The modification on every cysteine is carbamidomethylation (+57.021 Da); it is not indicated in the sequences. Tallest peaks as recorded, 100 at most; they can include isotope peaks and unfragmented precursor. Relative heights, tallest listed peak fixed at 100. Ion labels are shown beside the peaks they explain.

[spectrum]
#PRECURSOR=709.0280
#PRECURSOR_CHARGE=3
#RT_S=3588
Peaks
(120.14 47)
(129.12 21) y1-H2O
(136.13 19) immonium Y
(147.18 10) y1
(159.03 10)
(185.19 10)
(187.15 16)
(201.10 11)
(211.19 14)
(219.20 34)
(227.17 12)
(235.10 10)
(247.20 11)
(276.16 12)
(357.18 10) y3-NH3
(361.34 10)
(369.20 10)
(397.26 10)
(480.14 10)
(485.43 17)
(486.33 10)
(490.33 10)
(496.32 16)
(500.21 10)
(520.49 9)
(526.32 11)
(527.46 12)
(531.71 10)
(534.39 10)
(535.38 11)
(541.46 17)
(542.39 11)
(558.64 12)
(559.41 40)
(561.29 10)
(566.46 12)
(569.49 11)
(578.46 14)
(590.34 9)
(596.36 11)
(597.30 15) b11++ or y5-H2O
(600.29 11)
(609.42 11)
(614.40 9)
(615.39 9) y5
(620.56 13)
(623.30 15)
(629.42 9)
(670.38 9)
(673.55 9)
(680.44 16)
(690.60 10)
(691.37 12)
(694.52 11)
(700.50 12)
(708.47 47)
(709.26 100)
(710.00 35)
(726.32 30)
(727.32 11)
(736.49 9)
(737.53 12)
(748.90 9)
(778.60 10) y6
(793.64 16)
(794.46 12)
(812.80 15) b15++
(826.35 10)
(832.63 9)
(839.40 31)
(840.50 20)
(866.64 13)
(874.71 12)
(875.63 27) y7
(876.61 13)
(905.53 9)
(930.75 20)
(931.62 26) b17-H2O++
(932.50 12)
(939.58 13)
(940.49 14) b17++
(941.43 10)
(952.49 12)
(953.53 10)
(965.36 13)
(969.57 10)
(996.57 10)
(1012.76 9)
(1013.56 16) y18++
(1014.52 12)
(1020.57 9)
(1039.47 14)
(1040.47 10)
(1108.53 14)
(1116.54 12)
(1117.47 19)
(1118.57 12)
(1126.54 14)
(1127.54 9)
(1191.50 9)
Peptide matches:
  VCILLDTSGSM(+15.99)GPYLQQVK [0.90]
Mods: oxidation on M11 | Formula: C92H153N23O30S2 | Calculated mass: 2124.0595 Da | Error: +1.2 ppm | Share of listed intensity explained: 13% | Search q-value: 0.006 | From protein: von Willebrand factor A domain-containing protein 3A (VWA3A, A6NCI4) | Taxon: Homo sapiens

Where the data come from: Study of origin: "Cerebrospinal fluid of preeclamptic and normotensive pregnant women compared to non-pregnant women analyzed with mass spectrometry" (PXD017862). The biological material was derived from Homo sapiens. The study asks whether pregnancy-related proteins in cerebrospinal fluid are associated with preeclampsia. CSF collected at spinal anesthesia from preeclamptic women, normotensive pregnant women and non-pregnant women was compared by label-free proteomics. Recorded for this sample: material: cerebrospinal fluid. The digestion used trypsin. Measured on Orbitrap Fusion Lumos (HCD). Fragments were measured at unit resolution, so match them within 0.5 m/z.